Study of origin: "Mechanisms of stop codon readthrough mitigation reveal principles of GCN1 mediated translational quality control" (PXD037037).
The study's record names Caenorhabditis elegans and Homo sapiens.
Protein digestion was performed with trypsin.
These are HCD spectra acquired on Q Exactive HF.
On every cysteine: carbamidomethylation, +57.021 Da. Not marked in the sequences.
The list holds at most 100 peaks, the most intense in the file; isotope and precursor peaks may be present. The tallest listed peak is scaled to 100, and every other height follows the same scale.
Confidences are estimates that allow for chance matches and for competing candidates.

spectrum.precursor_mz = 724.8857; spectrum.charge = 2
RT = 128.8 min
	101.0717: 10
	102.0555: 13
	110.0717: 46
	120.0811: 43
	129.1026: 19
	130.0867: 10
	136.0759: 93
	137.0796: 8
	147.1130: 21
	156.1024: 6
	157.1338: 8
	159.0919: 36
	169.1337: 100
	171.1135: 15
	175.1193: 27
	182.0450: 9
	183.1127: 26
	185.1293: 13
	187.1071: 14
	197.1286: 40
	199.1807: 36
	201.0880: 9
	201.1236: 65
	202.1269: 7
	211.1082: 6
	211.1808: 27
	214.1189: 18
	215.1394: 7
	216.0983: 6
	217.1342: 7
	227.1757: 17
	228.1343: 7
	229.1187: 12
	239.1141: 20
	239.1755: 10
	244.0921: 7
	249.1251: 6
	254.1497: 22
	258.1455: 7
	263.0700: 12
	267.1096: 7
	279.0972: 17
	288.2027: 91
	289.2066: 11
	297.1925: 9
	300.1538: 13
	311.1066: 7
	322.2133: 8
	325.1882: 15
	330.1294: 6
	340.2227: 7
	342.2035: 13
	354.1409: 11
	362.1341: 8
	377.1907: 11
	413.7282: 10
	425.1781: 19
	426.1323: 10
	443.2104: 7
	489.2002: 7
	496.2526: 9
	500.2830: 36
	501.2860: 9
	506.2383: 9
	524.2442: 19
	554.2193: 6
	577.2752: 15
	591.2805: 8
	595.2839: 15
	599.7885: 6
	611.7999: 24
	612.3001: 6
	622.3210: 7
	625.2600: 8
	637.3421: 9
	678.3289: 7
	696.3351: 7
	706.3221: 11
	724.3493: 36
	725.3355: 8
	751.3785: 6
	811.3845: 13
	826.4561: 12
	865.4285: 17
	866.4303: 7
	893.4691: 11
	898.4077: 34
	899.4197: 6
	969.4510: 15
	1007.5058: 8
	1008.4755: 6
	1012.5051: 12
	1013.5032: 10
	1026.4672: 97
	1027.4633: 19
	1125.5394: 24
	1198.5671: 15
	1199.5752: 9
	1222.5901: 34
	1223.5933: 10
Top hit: ILPVGASSFAEAMR
Probability: 99%
Precursor mass error: +5.2 ppm | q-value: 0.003 | Observed mass: 1447.757 Da | Specificity: one end was not made by the enzyme | Order not fixed by the main ion series: S8-F9, A12-M13
Assignments: 102.0555 -> imm(E); 120.0811 -> imm(F); 175.1193 -> y1; 199.1807 -> a2; 216.0983 -> internal-GAS; 227.1757 -> b2; 228.1343 -> internal-VGA; 254.1497 -> internal-PVG; 325.1882 -> internal-PVGA; 377.1907 -> y3; 506.2383 -> y4; 577.2752 -> y5; 611.7999 -> y12++; 612.3001 -> y12++ iso1; 811.3845 -> y7; 898.4077 -> y8; 969.4510 -> y9; 1026.4672 -> y10; 1027.4633 -> y10 iso1; 1125.5394 -> y11; 1222.5901 -> y12; 1223.5933 -> y12 iso1